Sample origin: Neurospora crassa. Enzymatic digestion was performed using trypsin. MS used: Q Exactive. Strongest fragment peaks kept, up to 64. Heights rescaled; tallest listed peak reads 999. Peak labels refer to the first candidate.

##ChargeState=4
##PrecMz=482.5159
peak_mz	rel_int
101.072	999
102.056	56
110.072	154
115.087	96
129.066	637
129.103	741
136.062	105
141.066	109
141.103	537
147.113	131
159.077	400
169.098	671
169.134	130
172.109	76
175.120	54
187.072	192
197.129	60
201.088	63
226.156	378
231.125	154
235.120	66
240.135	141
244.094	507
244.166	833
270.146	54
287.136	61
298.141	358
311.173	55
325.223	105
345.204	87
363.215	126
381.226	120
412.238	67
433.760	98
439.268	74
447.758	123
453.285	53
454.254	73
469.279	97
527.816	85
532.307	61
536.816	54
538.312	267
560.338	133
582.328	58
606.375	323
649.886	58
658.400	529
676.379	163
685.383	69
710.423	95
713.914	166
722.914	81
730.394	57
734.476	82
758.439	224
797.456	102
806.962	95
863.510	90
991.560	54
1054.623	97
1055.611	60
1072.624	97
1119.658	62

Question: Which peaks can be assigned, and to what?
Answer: 147.113 -> y1 +K, 244.166 -> y2 +P, 381.226 -> y3 +H, 606.375 -> y5 +PK, 734.476 -> y6 +K, 863.510 -> y7 +E, 991.560 -> y8 +Q, 1119.658 -> y9 +K, 560.338 -> y9++, 658.400 -> y11++ +PV, 439.268 -> y11+++, 722.914 -> y12++ +E, 758.439 -> y13++ +A, 806.962 -> y14++ +P, 538.312 -> y14+++, 129.066 -> b2 +GA, 244.094 -> b3 +D, 129.103 -> y1-H2O, 226.156 -> y2-H2O, 363.215 -> y3-H2O, 649.886 -> y11-NH3++, 713.914 -> y12-H2O++, 101.072 -> a2, 141.103 -> int. AP-CO, 159.077 -> int. AD-CO, 169.098 -> int. AP, 169.134 -> int. PV-CO, 187.072 -> int. AD, 197.129 -> int. PV, 201.088 -> int. AE, 235.120 -> int. HP, 240.135 -> int. APA, 298.141 -> int. PAE, 325.223 -> int. PVK, 453.285 -> int. PVKQ, 582.328 -> int. PVKQE, 710.423 -> int. PVKQEK, 102.056 -> imm. E, 110.072 -> imm. H

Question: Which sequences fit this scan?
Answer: GADAPAEPVKQEKPKHPK
Posterior probability: 0.99

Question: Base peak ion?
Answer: The m/z 101.072 peak is a2, meaning the first 2 residues (GA), charge 1+, minus CO.

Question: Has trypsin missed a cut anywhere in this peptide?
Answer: Yes, 2: after K10 and K15.